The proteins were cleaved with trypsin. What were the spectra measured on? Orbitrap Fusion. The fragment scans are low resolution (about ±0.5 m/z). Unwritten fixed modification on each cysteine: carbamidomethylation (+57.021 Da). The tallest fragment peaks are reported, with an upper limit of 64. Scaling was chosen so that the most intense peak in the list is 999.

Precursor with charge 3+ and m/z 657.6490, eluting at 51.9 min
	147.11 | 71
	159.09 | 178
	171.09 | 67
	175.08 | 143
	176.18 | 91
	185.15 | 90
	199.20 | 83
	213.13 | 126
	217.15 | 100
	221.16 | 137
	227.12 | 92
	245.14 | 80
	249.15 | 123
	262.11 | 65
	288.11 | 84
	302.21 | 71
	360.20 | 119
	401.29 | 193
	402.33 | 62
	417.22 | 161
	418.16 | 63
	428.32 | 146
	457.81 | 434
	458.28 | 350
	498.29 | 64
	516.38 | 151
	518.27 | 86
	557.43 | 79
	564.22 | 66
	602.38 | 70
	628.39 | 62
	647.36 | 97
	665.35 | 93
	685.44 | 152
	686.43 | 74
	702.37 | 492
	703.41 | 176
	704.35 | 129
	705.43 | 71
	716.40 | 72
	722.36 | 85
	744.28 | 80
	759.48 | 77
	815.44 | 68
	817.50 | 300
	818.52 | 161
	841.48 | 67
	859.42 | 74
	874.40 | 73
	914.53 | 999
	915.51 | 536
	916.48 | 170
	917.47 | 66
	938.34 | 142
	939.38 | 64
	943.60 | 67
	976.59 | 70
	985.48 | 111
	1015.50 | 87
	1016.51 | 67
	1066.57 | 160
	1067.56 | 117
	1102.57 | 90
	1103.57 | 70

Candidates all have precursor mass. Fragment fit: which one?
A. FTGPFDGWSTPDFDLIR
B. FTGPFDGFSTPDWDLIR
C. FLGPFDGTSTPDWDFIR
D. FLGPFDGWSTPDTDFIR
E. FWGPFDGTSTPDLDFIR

B - FTGPFDGFSTPDWDLIR. Matching b and y ions: 8 for A, 13 for B, 4 for C, 4 for D and 3 for E.

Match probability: 99%
Assigned peaks:
- imm W, 159.09
- y1, 175.08
- a2, 221.16
- b2, 249.15
- b3-H2O or y2, 288.11
- y3, 401.29
- y3 M+1, 402.33
- y7 2+, 457.81
- y4-H2O, 498.29
- y4, 516.38
- b6-H2O, 647.36
- b6, 665.35
- y5-NH3, 685.44
- y5-NH3 M+1, 686.43
- y5, 702.37
- y5 M+1, 703.41
- b7, 722.36
- y6, 817.50
- y6 M+1, 818.52
- y7, 914.53
- y7 M+1, 915.51
- y8, 1015.50
- y8 M+1, 1016.51
- y9, 1102.57
- y9 M+1, 1103.57